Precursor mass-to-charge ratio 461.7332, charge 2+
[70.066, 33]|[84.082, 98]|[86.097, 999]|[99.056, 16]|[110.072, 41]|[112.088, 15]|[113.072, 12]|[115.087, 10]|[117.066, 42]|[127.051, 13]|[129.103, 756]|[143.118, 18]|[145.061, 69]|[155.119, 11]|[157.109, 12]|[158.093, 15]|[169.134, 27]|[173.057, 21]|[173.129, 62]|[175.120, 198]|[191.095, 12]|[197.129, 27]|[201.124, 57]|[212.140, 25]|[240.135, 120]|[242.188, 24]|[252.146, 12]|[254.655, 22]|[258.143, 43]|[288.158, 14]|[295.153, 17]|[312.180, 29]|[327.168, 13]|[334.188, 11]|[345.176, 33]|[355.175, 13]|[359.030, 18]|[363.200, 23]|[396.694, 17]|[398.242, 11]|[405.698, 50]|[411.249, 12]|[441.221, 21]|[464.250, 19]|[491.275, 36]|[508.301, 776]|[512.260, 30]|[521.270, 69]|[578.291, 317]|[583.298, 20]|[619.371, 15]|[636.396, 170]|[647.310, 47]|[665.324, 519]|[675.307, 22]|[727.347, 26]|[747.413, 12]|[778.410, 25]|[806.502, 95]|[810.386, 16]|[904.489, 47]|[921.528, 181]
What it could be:
1) GSLSGGTSTR (0.99)
Elemental formula: C35H63N13O16
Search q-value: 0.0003
From protein: DNA-binding protein (SRIMR7_11350, A0ABY3YXR5)
Location: 107-116
Protein's organism: Streptomyces rimosus
Stretches of unproven order: G1-S2, S8-T9
Fragment ions:
86.097  imm L/I
112.088  imm R-NH3
117.066  a2
127.051  b2-H2O
145.061  b2
157.109  y1-H2O
158.093  y1-NH3
173.129  internal SL-CO
175.120  y1
201.124  internal SL
240.135  b3-H2O
258.143  b3
288.158  internal SLS
327.168  b4-H2O
345.176  b4
363.200  y3
464.250  y4
521.270  y5
578.291  y6
665.324  y7
778.410  y8

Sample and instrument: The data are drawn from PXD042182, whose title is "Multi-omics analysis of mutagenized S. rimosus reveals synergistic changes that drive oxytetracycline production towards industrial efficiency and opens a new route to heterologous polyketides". Sample from Streptomyces rimosus subsp. rimosus. Conditions of this sample: material: cells. Protein digestion was performed with trypsin. These spectra were measured on Q Exactive HF. Fragment m/z values are singly charged equivalents where a charge could be assigned, and as recorded otherwise.